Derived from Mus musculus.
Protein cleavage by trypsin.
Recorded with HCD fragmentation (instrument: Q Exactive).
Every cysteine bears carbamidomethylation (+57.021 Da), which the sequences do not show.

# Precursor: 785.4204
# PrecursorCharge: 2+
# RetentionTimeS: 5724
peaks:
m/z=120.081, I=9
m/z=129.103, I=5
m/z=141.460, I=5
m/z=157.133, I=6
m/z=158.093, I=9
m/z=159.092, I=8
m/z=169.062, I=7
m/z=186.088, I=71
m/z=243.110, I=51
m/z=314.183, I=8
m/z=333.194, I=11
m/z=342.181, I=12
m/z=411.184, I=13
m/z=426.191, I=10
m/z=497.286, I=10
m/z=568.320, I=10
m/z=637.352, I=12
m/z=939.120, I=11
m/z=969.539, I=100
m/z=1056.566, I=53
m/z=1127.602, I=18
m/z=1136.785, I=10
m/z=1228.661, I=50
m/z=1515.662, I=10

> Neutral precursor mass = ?
First m/z − 1.00728, then × 2: 1568.826 Da.

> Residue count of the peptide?
15 residues in total.

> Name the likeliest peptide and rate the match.
NAGVTASPPTDLIWK
Chance of being right: 99%

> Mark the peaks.
333.194 (y2), 969.539 (y8), 1056.566 (y9), 1127.602 (y10), 1228.661 (y11), 186.088 (b2), 243.110 (b3), 342.181 (b4), 129.103 (y1-H2O), 169.062 (b2-NH3), 426.191 (b5-NH3), 158.093 (a2), 314.183 (a4), 159.092 (W immonium)

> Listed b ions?
b2, b3 and b4.

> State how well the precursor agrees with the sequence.
Theoretical m/z 785.4172; mass error +4.1 ppm.

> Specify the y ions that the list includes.
y2, y8, y9, y10 and y11.

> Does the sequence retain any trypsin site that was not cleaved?
Missed sites: 0.